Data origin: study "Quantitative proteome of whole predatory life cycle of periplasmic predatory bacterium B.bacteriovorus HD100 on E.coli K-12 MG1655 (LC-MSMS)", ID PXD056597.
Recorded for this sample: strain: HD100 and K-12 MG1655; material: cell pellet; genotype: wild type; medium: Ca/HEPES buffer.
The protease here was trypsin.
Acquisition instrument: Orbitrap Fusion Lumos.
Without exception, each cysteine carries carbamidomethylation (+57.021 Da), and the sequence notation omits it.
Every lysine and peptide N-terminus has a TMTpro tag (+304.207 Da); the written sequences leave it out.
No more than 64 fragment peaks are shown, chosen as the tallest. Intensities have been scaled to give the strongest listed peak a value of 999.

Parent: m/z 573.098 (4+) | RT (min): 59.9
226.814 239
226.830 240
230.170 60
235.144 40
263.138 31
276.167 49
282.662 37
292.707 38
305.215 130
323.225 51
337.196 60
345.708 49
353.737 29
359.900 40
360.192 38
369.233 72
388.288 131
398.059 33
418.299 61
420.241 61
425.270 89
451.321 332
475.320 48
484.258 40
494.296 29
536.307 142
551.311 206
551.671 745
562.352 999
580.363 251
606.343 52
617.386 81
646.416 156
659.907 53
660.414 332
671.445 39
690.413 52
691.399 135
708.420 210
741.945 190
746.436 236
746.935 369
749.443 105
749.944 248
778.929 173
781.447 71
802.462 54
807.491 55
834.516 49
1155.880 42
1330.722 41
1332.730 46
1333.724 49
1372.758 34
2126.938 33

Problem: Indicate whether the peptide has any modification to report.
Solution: None.

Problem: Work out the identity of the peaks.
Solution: {"451.321": "y1 +K", "580.363": "y2 +E", "708.420": "y3 +Q", "807.491": "y4 +V", "418.299": "b1 +L", "691.399": "b4 +DGT", "562.352": "b5^2 +K", "660.414": "b7^2 +PV", "741.945": "b8^2 +Y", "690.413": "y3-18", "345.708": "y3-18^2", "360.192": "int PVY", "305.215": "whole tag"}

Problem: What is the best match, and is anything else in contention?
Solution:
1. LDGTKPVYVQEK (prob. 98%)

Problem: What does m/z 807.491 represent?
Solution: The ion observed at m/z 807.491 is y4. It represents the last 4 residues (VQEK), charge 1+.